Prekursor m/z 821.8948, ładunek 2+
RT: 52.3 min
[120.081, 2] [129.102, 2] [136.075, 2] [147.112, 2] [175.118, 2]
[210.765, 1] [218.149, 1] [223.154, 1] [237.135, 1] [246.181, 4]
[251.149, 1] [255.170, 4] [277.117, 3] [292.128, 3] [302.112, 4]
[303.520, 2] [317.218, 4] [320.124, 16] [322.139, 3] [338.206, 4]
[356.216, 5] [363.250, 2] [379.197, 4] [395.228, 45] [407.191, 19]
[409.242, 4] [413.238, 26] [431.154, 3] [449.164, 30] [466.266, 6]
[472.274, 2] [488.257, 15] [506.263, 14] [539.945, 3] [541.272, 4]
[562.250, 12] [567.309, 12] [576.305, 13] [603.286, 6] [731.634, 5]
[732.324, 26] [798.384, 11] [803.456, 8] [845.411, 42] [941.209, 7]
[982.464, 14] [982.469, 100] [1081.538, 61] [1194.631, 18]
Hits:
#1 [+27.9949]-GSFEIVHIEDAAGNR (prob. 85%)
#2 something unlisted (prob. 15%)
Modifications: formylation on the N-terminus
Chemical formula: C70H107N21O25
Monoisotopic mass: 1641.7747 Da
Precursor mass error: +0.2 ppm
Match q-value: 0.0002
Protein match: 40S ribosomal protein S4 (CHLRE_06g308250v5, A8IMP6)
Protein positions: 203-217
Protein's organism: Chlamydomonas reinhardtii
Measured neutral mass: 1641.775 Da
Fragment assignments: 120.08 -> imm F; 175.12 -> y1; 223.15 -> internal HI-CO; 237.14 -> internal VH; 251.15 -> internal HI; 277.12 -> internal FE; 292.13 -> a3; 302.11 -> b3-H2O; 320.12 -> b3; 431.15 -> b4-H2O; 449.16 -> b4; 488.26 -> y5; 541.27 -> y10^2; 562.25 -> b5; 603.29 -> y6; 732.32 -> y7; 798.38 -> b7; 845.41 -> y8; 982.47 -> y9; 1081.54 -> y10; 1194.63 -> y11

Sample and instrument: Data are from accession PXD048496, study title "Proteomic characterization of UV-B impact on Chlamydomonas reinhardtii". Sample origin: Chlamydomonas reinhardtii. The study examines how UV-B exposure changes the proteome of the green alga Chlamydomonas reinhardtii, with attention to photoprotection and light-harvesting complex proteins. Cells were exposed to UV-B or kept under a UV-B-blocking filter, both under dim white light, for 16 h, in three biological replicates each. Digest: trypsin. Which instrument? Q Exactive HF.